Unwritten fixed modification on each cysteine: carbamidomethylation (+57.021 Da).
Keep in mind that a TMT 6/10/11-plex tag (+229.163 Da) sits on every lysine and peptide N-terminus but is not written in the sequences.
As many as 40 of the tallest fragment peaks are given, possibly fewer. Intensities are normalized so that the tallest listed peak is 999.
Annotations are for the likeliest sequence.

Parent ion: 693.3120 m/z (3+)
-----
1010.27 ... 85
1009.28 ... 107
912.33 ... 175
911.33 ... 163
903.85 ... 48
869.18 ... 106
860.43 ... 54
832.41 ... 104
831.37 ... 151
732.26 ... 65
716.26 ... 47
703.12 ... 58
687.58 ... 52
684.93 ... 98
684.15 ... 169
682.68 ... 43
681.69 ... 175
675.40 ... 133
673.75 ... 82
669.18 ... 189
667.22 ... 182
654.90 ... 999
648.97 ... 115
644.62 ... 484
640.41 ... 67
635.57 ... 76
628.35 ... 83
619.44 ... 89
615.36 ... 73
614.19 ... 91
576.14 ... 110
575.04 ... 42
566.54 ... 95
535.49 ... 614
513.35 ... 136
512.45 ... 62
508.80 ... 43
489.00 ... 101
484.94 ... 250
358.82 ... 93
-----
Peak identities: 484.94 b(7)^2, 535.49 b(8)^2, 576.14 b(3), 614.19 y(6)-H3PO4, 619.44 b(10)^2, 673.75 y(12)^2, 684.15 b(11)^2, 687.58 precursor-H2O^3, 703.12 y(14)-H3PO4^2, 831.37 b(6), 832.41 b(6) 13C, 869.18 b(15)^2, 903.85 b(16)-H3PO4^2, 911.33 y(9)-H3PO4, 912.33 y(8), 1009.28 y(9), 1010.27 y(9) 13C
Hits:
1) ACDGVVHTPAEPTGDS[Phospho]R	good, 90%
2) ACDGVVHTPAEPT[Phospho]GDSR	speculative, 5%
Explained intensity: 42%
Bonds covered: 9 of 16
From protein: Uncharacterized protein C2orf72 (C2orf72, A6NCS6)
Species: Homo sapiens
Measured neutral mass: 2076.914 Da
Residues the ladder does not order: A1-D3, G4-V5, P12-D15, S16-R17

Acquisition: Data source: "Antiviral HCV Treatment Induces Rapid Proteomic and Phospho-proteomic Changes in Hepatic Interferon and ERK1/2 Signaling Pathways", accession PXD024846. organism=Homo sapiens. Conditions of this sample: material: liver biopsy; clinical group: chronic hepatitis C virus infection; treatment: before and after direct-acting antiviral therapy mixed in TMT plex. The mass spectrometer was Orbitrap Fusion. Fragments were measured at unit resolution, so match them within 0.5 m/z.